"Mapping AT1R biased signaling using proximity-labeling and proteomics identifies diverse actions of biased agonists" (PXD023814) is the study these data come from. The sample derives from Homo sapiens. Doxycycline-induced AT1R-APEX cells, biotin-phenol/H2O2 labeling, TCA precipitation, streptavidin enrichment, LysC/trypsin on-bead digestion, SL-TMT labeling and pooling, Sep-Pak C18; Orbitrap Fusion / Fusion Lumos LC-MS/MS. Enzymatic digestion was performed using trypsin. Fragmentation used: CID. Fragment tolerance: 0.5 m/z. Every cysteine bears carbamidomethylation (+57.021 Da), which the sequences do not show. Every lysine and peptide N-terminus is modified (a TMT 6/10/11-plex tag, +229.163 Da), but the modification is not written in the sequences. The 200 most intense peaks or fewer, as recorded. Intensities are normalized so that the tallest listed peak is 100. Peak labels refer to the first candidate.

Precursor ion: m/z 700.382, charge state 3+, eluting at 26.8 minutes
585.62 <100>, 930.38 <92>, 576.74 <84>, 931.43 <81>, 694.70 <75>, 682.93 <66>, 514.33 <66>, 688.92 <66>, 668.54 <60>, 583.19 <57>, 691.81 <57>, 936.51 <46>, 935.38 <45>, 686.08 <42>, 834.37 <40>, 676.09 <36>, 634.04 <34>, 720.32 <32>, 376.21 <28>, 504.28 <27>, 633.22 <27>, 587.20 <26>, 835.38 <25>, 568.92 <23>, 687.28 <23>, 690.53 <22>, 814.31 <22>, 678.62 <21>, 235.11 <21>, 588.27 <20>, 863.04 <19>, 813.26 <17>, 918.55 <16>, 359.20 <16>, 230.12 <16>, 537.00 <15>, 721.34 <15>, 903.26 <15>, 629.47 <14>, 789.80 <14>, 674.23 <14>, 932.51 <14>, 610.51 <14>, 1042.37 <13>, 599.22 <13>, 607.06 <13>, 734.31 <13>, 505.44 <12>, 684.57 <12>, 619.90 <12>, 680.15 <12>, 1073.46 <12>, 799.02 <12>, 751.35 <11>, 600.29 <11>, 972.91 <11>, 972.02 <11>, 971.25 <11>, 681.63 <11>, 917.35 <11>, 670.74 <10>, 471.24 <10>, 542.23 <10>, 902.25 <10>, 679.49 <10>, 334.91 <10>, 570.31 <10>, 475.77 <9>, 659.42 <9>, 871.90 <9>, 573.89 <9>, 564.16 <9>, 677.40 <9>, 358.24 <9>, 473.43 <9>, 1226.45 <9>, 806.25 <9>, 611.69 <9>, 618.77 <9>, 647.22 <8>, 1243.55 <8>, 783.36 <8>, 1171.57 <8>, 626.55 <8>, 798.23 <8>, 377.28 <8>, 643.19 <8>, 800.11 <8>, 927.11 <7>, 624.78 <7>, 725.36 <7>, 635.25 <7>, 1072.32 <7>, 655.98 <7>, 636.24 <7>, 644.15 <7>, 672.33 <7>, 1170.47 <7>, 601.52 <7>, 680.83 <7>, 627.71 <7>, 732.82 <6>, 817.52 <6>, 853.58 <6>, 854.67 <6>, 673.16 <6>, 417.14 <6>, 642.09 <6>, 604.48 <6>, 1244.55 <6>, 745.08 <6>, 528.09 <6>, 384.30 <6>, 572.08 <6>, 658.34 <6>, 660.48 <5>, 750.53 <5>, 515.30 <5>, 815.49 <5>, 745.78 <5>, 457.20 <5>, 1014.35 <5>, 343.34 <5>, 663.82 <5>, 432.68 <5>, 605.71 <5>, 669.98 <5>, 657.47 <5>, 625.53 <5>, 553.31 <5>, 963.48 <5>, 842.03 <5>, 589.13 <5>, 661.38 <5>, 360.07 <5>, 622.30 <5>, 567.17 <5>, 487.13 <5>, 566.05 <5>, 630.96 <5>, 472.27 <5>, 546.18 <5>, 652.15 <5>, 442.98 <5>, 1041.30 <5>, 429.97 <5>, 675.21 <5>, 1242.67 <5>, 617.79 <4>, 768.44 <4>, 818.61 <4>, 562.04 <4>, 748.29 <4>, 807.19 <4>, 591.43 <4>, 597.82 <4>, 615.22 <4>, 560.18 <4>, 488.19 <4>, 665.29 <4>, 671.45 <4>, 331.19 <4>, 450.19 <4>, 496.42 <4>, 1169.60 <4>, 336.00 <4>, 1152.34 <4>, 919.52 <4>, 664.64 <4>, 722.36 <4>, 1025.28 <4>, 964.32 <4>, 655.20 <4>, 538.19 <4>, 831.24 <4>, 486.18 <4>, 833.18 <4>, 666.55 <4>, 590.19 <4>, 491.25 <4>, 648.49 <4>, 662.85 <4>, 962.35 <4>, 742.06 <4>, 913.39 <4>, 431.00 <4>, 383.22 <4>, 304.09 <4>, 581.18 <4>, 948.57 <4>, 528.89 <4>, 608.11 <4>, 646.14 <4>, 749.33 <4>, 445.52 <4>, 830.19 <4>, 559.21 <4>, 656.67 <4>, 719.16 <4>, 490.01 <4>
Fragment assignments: 359.20 y1-NH3; 360.07 y1-NH3 M+1; 376.21 y1; 377.28 y1 M+1; 471.24 b2; 504.28 y2; 505.44 y2 M+1; 514.33 b7²⁺; 537.00 y7²⁺; 573.89 b8-H2O²⁺; 583.19 b8²⁺; 585.62 y8²⁺; 599.22 b3; 633.22 y3 or b9²⁺; 690.53 b10²⁺; 720.32 y4; 721.34 y4 M+1; 734.31 b11²⁺; 783.36 b5; 834.37 y5; 835.38 y5 M+1; 871.90 y13²⁺; 917.35 y6-H2O; 930.38 b6; 935.38 y6; 1169.60 y8
Putative peptide: QIQSPFPHTNSEQK
Confidence in the match: secure
Mods: only the fixed ones
Elemental formula: C87[13C]8H149N23[15N]2O28
Theoretical neutral mass: 2098.1213 Da
Intensity explained: 28%
Taxon: Homo sapiens
Measured neutral mass: 2098.124 Da
Order not shown by the fragments: S4-P5